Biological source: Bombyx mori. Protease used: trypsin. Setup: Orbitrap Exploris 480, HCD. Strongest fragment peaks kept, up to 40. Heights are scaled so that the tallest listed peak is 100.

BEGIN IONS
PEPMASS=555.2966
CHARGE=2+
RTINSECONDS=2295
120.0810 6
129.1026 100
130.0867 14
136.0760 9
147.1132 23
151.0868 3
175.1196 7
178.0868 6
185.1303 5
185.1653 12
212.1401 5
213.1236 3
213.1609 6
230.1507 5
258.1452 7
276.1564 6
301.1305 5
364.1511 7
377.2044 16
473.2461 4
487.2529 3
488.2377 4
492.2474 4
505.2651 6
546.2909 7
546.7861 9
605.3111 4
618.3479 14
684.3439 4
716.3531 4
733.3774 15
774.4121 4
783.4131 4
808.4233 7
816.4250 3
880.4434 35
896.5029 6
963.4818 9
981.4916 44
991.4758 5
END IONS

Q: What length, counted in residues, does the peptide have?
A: It has 9 residues.

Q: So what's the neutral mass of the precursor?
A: 1108.579 Da, from (m/z − 1.00728) × 2.

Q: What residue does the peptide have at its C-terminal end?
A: That is lysine (K).

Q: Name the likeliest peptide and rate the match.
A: {"KTFDLQTEK": "99%"}

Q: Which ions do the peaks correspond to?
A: 129.1026 y1-H2O; 981.4916 y8; 880.4434 y7; 147.1132 y1; 377.2044 y3; 618.3479 y5; 130.0867 y1-NH3; 963.4818 b8; 546.7861 prec-NH3++; 258.1452 y2-H2O; 364.1511 int TFD; 546.2909 prec-H2O++; 276.1564 y2; 120.0810 imm F; 505.2651 y4; 212.1401 b2-H2O; 230.1507 b2; 488.2377 y4-NH3; 492.2474 b4; 816.4250 b7-H2O; 213.1236 b2-NH3; 487.2529 y4-H2O

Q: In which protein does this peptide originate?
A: Phosphoribosylformylglycinamidine synthase (A0A8R1WNH8), residues 648 to 656.

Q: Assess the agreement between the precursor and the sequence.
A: theoretical_mz=555.2955; error=+2.0 ppm.

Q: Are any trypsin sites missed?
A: 1, on the C-terminal side of K1.

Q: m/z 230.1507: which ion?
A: For m/z 230.1507, the assignment is b2: the first 2 residues (KT), charge 1+.